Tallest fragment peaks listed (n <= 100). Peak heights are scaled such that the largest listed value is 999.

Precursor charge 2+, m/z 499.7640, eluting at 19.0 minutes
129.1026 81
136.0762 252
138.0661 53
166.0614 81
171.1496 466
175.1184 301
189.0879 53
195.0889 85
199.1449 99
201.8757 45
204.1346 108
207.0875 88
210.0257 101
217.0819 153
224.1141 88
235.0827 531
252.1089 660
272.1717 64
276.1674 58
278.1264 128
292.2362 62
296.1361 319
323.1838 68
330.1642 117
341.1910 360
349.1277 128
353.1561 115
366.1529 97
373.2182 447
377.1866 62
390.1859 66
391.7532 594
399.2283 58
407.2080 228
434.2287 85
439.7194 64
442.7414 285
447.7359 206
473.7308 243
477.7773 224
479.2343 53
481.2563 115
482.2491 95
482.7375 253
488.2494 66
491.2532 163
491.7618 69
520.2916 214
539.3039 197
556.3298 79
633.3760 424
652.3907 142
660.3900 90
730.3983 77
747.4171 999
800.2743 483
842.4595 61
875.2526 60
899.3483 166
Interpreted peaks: 175.12 y1 +R, 276.17 y2 +T, 407.21 y3 +M, 520.29 y4 +I, 633.38 y5 +L, 747.42 y6 +N, 442.74 y7++ +H, 252.11 b2 +NH, 366.15 b3 +N, 479.23 b4 +L, 390.19 y3-NH3, 730.40 y6-NH3, 434.23 y7-NH3++, 235.08 b2-NH3, 349.13 b3-NH3, 224.11 a2, 491.25 prec-NH3++
Proposed peptides:
  NHNLIMTR (0.99)
PTMs: none
Chemical formula: C41H71N15O12S
Calculated monoisotopic mass: 997.5127 Da
Matched intensity: 40%
Bond coverage: 7 of 7
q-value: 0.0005
Order not fixed by the main ion series: none

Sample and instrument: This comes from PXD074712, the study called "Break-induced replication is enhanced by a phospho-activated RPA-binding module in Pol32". The study's record names Escherichia coli and Saccharomyces cerevisiae. Sample details: material: recombinant Trx-Pol32 RBM (aa 248-264) fusion protein expressed in E. coli; treatment: in vitro kinase reaction with TAP-tagged Cka2. Proteins were subjected to digestion with trypsin. Measured on Orbitrap Exploris 480 (HCD).